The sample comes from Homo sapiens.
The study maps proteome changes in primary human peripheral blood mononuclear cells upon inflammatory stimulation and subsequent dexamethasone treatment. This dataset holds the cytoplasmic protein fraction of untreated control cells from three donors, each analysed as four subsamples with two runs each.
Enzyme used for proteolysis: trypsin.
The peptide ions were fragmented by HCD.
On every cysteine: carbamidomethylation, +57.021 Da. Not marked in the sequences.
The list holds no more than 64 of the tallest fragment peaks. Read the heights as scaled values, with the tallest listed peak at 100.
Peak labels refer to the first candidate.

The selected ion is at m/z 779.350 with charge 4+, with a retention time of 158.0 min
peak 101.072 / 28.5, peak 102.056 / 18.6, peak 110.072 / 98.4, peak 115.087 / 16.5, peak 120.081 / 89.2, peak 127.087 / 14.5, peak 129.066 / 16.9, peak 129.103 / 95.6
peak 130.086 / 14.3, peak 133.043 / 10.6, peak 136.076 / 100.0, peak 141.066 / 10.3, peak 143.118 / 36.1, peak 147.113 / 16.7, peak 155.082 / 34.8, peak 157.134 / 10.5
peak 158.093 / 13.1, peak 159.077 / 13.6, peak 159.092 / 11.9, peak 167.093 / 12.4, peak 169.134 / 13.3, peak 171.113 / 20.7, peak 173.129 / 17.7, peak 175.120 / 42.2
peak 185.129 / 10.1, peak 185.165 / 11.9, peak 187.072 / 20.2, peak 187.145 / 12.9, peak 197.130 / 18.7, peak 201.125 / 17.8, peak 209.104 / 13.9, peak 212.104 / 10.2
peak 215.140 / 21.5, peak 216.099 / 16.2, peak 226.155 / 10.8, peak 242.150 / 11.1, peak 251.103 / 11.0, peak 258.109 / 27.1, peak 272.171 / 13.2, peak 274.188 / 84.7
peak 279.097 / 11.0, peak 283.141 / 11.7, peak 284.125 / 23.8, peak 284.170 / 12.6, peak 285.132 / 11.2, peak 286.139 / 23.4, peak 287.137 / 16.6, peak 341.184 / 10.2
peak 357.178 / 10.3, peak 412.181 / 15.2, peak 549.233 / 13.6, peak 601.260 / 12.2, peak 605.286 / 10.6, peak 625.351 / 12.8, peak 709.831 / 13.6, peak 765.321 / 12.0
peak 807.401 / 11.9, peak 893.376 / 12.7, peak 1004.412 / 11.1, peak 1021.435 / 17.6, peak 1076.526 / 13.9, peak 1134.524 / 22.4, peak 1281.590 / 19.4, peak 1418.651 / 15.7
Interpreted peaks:
y1: 175.12
y2: 274.19
y5: 605.29
y6: 765.32
y7: 893.38
y8: 1021.44
y9: 1134.52
y10: 1281.59
y11: 1418.65
y11++: 709.83
b2: 279.10
y1-NH3: 158.09
y8-NH3: 1004.41
a2: 251.10
PG-CO internal: 127.09
GA internal: 129.07
PG internal: 155.08
GE-CO internal: 159.08
VP-CO internal: 169.13
GE internal: 187.07
TI-CO internal: 187.15
VP internal: 197.13
TI internal: 215.14
IQ internal: 242.15
Q[+0.9840]GA internal: 258.11
PGE internal: 284.13
imm(Q): 101.07
imm(E): 102.06
imm(H): 110.07
imm(F): 120.08
imm(C(cam)): 133.04
imm(Y): 136.08
Ranking:
- YDGSTIVPGEQ[+0.9840]GAEYQHFIQQCTDDVR (doubtful, 35%)
- YDGSTIVPGEQGAEYQHFIQQCTDDVR picked at isotope +1 (doubtful, 30%)
- YDGSTIVPGEQGAEYQ[+0.9840]HFIQQCTDDVR (doubtful, 20%)
From protein: Coactosin-like protein (COTL1, Q14019)